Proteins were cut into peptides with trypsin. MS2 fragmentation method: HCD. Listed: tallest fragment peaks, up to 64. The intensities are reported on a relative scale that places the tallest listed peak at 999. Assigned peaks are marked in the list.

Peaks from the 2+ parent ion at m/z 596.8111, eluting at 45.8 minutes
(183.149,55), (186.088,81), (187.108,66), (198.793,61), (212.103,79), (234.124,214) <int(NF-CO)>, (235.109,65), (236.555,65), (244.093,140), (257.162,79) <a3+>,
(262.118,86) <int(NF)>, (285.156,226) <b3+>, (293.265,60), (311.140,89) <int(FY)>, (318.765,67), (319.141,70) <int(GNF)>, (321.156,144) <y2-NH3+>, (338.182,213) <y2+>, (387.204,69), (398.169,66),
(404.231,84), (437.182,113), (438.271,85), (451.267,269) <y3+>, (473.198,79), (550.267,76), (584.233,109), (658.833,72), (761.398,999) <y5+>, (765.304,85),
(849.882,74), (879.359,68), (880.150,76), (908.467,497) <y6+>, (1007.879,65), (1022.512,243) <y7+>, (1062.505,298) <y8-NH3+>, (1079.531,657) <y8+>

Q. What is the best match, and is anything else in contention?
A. LGNFYFIYR (0.99)

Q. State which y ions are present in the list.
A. y2, y3, y5, y6, y7 and y8.